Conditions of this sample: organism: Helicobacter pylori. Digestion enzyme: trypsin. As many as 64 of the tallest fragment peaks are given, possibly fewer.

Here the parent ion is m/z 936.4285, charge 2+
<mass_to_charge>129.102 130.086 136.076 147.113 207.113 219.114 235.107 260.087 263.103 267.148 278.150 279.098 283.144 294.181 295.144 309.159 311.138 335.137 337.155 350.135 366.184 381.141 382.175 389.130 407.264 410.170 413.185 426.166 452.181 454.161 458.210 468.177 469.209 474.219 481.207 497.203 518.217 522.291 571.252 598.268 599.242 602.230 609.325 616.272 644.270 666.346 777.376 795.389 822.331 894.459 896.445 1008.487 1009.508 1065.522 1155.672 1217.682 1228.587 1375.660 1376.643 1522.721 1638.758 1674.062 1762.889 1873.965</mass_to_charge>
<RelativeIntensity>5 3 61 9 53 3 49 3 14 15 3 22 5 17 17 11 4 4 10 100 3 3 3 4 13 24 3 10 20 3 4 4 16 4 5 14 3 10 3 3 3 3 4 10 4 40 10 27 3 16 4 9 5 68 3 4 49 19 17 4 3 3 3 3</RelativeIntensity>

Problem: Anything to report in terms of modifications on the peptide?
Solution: No modifications to list.

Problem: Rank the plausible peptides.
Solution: AYDFFYGNVEGSDIFK (near certain, 99%)

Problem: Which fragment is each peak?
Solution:
m/z 129.102: y1-H2O
m/z 130.086: y1-NH3
m/z 136.076: Y immonium
m/z 147.113: y1
m/z 207.113: a2
m/z 235.107: b2
m/z 260.087: internal-GSD
m/z 263.103: internal-DF
m/z 267.148: internal-FF-CO
m/z 279.098: internal-YD
m/z 283.144: internal-FY-CO
m/z 294.181: y2
m/z 295.144: internal-FF
m/z 311.138: internal-FY
m/z 335.137: internal-YGN
m/z 350.135: b3
m/z 389.130: internal-EGSD
m/z 407.264: y3
m/z 410.170: internal-DFF
m/z 426.166: internal-YDF
m/z 458.210: internal-FFY
m/z 469.209: a4
m/z 497.203: b4
m/z 522.291: y4
m/z 609.325: y5
m/z 644.270: b5
m/z 666.346: y6
m/z 777.376: y7-H2O
m/z 795.389: y7
m/z 894.459: y8
m/z 1065.522: y10
m/z 1228.587: y11
m/z 1375.660: y12
m/z 1522.721: y13

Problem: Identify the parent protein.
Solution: Phosphate acyltransferase (plsX, O24993, Helicobacter pylori), residues 196 to 211.

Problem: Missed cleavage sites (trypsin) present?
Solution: There are none.